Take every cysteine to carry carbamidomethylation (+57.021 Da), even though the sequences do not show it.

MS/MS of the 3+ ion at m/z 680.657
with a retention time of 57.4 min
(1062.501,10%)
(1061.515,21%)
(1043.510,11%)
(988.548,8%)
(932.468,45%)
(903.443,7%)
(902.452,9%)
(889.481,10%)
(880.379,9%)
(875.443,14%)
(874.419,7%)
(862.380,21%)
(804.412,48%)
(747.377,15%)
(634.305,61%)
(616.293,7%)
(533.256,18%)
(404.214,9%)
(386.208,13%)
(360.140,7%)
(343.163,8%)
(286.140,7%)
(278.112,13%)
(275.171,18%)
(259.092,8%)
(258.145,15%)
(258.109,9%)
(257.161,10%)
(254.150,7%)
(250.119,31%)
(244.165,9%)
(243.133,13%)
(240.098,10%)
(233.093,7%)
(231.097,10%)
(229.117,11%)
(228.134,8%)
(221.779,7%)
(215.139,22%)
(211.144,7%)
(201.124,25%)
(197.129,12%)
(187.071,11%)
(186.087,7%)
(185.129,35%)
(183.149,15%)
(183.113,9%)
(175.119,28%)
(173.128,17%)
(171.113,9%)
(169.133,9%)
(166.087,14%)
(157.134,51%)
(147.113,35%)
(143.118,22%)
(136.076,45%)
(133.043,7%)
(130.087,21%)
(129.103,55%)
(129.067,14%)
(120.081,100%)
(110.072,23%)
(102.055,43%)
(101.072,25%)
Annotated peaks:
- 147.113: y1 +K
- 275.171: y2 +Q
- 404.214: y3 +E
- 533.256: y4 +E
- 634.305: y5 +T
- 804.412: y7 +GL
- 875.443: y8 +A
- 932.468: y9 +G
- 1061.515: y10 +E
- 185.129: b2 +AL
- 880.379: b8
- 129.103: y1-18
- 130.087: y1-17
- 257.161: y2-18
- 258.145: y2-17
- 386.208: y3-18
- 616.293: y5-18
- 1043.510: y10-18
- 862.380: b8-18
- 157.134: a2
- 129.067: int. GA
- 143.118: int. GL-28
- 171.113: int. GL
- 173.128: int. TV-28
- 183.113: int. TV-18
- 186.087: int. GAG
- 187.071: int. EG
- 197.129: int. LT-18
- 201.124: int. TV
- 215.139: int. LT
- 229.117: int. VE
- 231.097: int. TE
- 240.098: int. EQ-18
- 243.133: int. LE
- 258.109: int. EQ
- 259.092: int. EE
- 286.140: int. VEG
- 360.140: int. TEE
- 101.072: immonium Q
- 102.055: immonium E
- 120.081: immonium F
- 133.043: immonium C(cam)
Hits:
1) ALEGCTFTVEGAGLTEEQK: very high, 99%
Elemental formula: C86H138N22O33S | Protein: Protein-glutamine gamma-glutamyltransferase 2 (TGM2, P21980) | Residues: 616-634 | Taxon: Homo sapiens | Neutral mass: 2038.949 Da | Order taken from the database: A1-L2, E3-T8, G13-L14

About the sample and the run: The sample was taken from Homo sapiens. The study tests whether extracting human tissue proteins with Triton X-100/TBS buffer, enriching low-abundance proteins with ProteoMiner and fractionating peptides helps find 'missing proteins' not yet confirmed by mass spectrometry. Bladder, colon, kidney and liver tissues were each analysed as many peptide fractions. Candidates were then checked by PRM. The sample: material: liver tissue; method: LC-MS/MS, Q Exactive HF. Fragmentation mode: HCD.